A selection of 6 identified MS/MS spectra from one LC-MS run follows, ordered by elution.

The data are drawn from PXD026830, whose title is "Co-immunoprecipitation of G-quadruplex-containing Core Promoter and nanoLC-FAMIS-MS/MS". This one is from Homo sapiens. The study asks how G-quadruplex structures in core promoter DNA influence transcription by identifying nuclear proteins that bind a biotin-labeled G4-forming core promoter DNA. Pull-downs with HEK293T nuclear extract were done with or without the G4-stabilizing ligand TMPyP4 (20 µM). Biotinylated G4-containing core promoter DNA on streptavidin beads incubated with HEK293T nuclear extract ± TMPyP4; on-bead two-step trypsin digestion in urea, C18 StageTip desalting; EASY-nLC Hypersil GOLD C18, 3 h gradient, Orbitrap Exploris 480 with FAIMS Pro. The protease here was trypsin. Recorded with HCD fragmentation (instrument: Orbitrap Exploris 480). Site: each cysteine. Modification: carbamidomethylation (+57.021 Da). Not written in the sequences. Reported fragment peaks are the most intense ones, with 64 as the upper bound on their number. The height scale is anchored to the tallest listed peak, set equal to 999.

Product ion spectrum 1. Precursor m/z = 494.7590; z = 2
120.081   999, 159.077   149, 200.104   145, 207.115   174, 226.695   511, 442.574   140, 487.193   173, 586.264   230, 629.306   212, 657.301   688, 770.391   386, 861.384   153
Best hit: FSDHVALLS (confident)
Peak annotations:
120.081   999 <F immonium>, 159.077   149 <unknown>, 200.104   145 <unknown>, 207.115   174 <a2>, 226.695   511 <unknown>, 442.574   140 <unknown>, 487.193   173 <b4>, 586.264   230 <b5>, 629.306   212 <a6>, 657.301   688 <b6>, 770.391   386 <b7>, 861.384   153 <unknown>

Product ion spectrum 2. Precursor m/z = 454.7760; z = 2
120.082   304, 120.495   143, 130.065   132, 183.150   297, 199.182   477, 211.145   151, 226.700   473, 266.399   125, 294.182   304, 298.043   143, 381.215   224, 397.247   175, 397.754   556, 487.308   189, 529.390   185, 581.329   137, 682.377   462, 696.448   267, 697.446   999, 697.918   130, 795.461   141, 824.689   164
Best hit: LLTSLSFK (confident)
Peak annotations:
120.082   304 <F immonium>, 120.495   143 <unknown>, 130.065   132 <unknown>, 183.150   297 <unknown>, 199.182   477 <a2>, 211.145   151 <unknown>, 226.700   473 <unknown>, 266.399   125 <unknown>, 294.182   304 <y2>, 298.043   143 <unknown>, 381.215   224 <y3>, 397.247   175 <b4-H2O>, 397.754   556 <unknown>, 487.308   189 <unknown>, 529.390   185 <unknown>, 581.329   137 <y5>, 682.377   462 <y6>, 696.448   267 <unknown>, 697.446   999 <unknown>, 697.918   130 <unknown>, 795.461   141 <y7>, 824.689   164 <unknown>

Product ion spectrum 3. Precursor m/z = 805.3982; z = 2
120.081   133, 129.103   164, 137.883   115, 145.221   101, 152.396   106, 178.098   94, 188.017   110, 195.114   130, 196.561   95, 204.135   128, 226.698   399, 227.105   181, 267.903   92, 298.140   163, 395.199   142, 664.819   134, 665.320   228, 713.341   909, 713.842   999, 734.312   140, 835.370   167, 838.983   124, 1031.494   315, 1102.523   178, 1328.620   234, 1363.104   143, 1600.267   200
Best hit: IAPPEAPVTGYM[Dioxidation]FGK (fairly confident)
Peak annotations:
120.081   133 <F immonium>, 129.103   164 <y1-H2O>, 137.883   115 <unknown>, 145.221   101 <unknown>, 152.396   106 <unknown>, 178.098   94 <unknown>, 188.017   110 <unknown>, 195.114   130 <unknown>, 196.561   95 <unknown>, 204.135   128 <y2>, 226.698   399 <unknown>, 227.105   181 <unknown>, 267.903   92 <unknown>, 298.140   163 <int PEA>, 395.199   142 <unknown>, 664.819   134 <y12²⁺>, 665.320   228 <unknown>, 713.341   909 <y13²⁺>, 713.842   999 <y13²⁺ 13C>, 734.312   140 <y6>, 835.370   167 <y7>, 838.983   124 <unknown>, 1031.494   315 <y9>, 1102.523   178 <y10>, 1328.620   234 <y12>, 1363.104   143 <unknown>, 1600.267   200 <unknown>

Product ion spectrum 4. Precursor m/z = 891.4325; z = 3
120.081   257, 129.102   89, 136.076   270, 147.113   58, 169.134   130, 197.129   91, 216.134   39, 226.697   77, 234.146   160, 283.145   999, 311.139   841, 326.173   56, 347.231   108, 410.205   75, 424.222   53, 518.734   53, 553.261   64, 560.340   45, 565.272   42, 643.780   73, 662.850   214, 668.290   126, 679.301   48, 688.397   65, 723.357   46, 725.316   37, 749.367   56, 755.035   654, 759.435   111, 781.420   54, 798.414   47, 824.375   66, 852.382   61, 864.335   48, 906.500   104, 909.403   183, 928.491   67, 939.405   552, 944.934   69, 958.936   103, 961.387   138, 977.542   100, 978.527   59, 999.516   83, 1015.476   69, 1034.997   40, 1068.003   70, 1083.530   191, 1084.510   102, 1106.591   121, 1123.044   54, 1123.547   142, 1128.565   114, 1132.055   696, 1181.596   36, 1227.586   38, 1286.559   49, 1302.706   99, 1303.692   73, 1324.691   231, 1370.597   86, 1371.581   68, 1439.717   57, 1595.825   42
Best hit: FYVPPTQEDGVDPVEAFAQNVLSK, carrying a sodium ion in place of a proton (+21.982 Da) at an undetermined site (fairly confident)
Peak annotations:
120.081   257 <F immonium>, 129.102   89 <y1-H2O>, 136.076   270 <Y immonium>, 147.113   58 <y1>, 169.134   130 <int VP-CO>, 197.129   91 <int VP>, 216.134   39 <y2-H2O>, 226.697   77 <unknown>, 234.146   160 <y2>, 283.145   999 <a2>, 311.139   841 <b2>, 326.173   56 <int PVE>, 347.231   108 <y3>, 410.205   75 <b3>, 424.222   53 <int PPTQ>, 518.734   53 <unknown>, 553.261   64 <int PPTQE>, 560.340   45 <y5>, 565.272   42 <unknown>, 643.780   73 <unknown>, 662.850   214 <unknown>, 668.290   126 <int PPTQED>, 679.301   48 <unknown>, 688.397   65 <y6>, 723.357   46 <unknown>, 725.316   37 <unknown>, 749.367   56 <unknown>, 755.035   654 <y21³⁺>, 759.435   111 <y7>, 781.420   54 <unknown>, 798.414   47 <y15²⁺>, 824.375   66 <unknown>, 852.382   61 <unknown>, 864.335   48 <unknown>, 906.500   104 <y8>, 909.403   183 <unknown>, 928.491   67 <unknown>, 939.405   552 <unknown>, 944.934   69 <unknown>, 958.936   103 <unknown>, 961.387   138 <unknown>, 977.542   100 <y9>, 978.527   59 <unknown>, 999.516   83 <unknown>, 1015.476   69 <unknown>, 1034.997   40 <y19²⁺>, 1068.003   70 <unknown>, 1083.530   191 <y20²⁺>, 1084.510   102 <unknown>, 1106.591   121 <y10>, 1123.044   54 <y21-H2O²⁺>, 1123.547   142 <y21-NH3²⁺>, 1128.565   114 <unknown>, 1132.055   696 <y21²⁺>, 1181.596   36 <y22²⁺>, 1227.586   38 <unknown>, 1286.559   49 <unknown>, 1302.706   99 <y12>, 1303.692   73 <unknown>, 1324.691   231 <unknown>, 1370.597   86 <b12>, 1371.581   68 <unknown>, 1439.717   57 <y13>, 1595.825   42 <y15>

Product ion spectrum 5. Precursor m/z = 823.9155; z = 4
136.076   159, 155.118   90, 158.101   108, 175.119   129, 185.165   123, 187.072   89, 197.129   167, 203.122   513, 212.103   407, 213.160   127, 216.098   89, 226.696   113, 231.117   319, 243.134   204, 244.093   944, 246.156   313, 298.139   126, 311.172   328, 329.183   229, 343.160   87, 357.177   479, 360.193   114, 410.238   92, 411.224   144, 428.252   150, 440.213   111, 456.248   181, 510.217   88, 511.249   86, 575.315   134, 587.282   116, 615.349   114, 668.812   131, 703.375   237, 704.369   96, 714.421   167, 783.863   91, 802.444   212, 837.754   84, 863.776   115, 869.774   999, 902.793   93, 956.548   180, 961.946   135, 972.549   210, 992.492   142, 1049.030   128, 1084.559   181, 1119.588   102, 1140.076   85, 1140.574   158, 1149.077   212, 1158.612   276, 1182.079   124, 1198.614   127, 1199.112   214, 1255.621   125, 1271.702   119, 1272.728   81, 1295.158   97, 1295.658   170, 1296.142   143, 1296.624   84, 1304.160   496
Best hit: GGELVMVPNVEAILEDFAVLGEGLVQTVEAR and a calcium ion in place of two protons (+37.947 Da), position not fixed by the fragments (fairly confident)
Peak annotations:
136.076   159 <unknown>, 155.118   90 <unknown>, 158.101   108 <unknown>, 175.119   129 <y1>, 185.165   123 <int LV-CO>, 187.072   89 <int GE>, 197.129   167 <int VP>, 203.122   513 <int VM-CO>, 212.103   407 <int PN>, 213.160   127 <int LV>, 216.098   89 <a3>, 226.696   113 <unknown>, 231.117   319 <int VM>, 243.134   204 <int EL>, 244.093   944 <b3>, 246.156   313 <y2>, 298.139   126 <unknown>, 311.172   328 <int VPN>, 329.183   229 <a4>, 343.160   87 <int NVE>, 357.177   479 <b4>, 360.193   114 <unknown>, 410.238   92 <int VPNV>, 411.224   144 <unknown>, 428.252   150 <a5>, 440.213   111 <int PNVE>, 456.248   181 <b5>, 510.217   88 <unknown>, 511.249   86 <int PNVEA>, 575.315   134 <y5>, 587.282   116 <b6>, 615.349   114 <unknown>, 668.812   131 <unknown>, 703.375   237 <y6>, 704.369   96 <unknown>, 714.421   167 <unknown>, 783.863   91 <unknown>, 802.444   212 <y7>, 837.754   84 <unknown>, 863.776   115 <unknown>, 869.774   999 <unknown>, 902.793   93 <unknown>, 956.548   180 <unknown>, 961.946   135 <unknown>, 972.549   210 <y9>, 992.492   142 <y18²⁺>, 1049.030   128 <y19²⁺>, 1084.559   181 <y20²⁺>, 1119.588   102 <unknown>, 1140.076   85 <y21-H2O²⁺>, 1140.574   158 <y21-H2O²⁺ 13C>, 1149.077   212 <y21²⁺>, 1158.612   276 <y11>, 1182.079   124 <unknown>, 1198.614   127 <y22²⁺>, 1199.112   214 <y22²⁺ 13C>, 1255.621   125 <y23²⁺>, 1271.702   119 <y12>, 1272.728   81 <unknown>, 1295.158   97 <y24-H2O²⁺>, 1295.658   170 <y24-H2O²⁺ 13C>, 1296.142   143 <unknown>, 1296.624   84 <unknown>, 1304.160   496 <y24²⁺>

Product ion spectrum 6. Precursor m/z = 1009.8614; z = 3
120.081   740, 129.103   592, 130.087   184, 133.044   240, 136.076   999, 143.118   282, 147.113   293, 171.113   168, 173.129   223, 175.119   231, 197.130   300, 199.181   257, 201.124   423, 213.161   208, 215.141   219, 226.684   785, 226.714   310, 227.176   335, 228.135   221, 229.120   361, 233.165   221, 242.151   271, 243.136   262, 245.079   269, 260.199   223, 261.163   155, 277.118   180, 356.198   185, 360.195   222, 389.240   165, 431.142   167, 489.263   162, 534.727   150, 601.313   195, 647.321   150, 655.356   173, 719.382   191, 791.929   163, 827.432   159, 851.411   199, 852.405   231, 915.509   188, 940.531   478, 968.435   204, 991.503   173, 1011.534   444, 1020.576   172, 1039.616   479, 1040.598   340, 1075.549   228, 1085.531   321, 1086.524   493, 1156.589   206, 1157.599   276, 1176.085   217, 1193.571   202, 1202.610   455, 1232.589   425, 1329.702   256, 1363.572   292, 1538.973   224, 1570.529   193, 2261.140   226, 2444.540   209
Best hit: LRDSLELLVVDEADLLFSFGFEEELK as its M+1 isotope (fairly confident)
Peak annotations:
120.081   740 <F immonium>, 129.103   592 <y1-H2O>, 130.087   184 <y1-NH3>, 133.044   240 <unknown>, 136.076   999 <unknown>, 143.118   282 <unknown>, 147.113   293 <y1>, 171.113   168 <unknown>, 173.129   223 <unknown>, 175.119   231 <unknown>, 197.130   300 <unknown>, 199.181   257 <unknown>, 201.124   423 <unknown>, 213.161   208 <unknown>, 215.141   219 <unknown>, 226.684   785 <unknown>, 226.714   310 <unknown>, 227.176   335 <unknown>, 228.135   221 <unknown>, 229.120   361 <unknown>, 233.165   221 <unknown>, 242.151   271 <unknown>, 243.136   262 <unknown>, 245.079   269 <unknown>, 260.199   223 <y2>, 261.163   155 <unknown>, 277.118   180 <unknown>, 356.198   185 <unknown>, 360.195   222 <unknown>, 389.240   165 <y3>, 431.142   167 <int DEAD>, 489.263   162 <unknown>, 534.727   150 <unknown>, 601.313   195 <unknown>, 647.321   150 <y5>, 655.356   173 <unknown>, 719.382   191 <unknown>, 791.929   163 <unknown>, 827.432   159 <unknown>, 851.411   199 <y7>, 852.405   231 <unknown>, 915.509   188 <unknown>, 940.531   478 <b8>, 968.435   204 <unknown>, 991.503   173 <unknown>, 1011.534   444 <unknown>, 1020.576   172 <unknown>, 1039.616   479 <b9>, 1040.598   340 <unknown>, 1075.549   228 <unknown>, 1085.531   321 <y9>, 1086.524   493 <unknown>, 1156.589   206 <unknown>, 1157.599   276 <unknown>, 1176.085   217 <unknown>, 1193.571   202 <unknown>, 1202.610   455 <unknown>, 1232.589   425 <y10>, 1329.702   256 <unknown>, 1363.572   292 <unknown>, 1538.973   224 <unknown>, 1570.529   193 <unknown>, 2261.140   226 <unknown>, 2444.540   209 <unknown>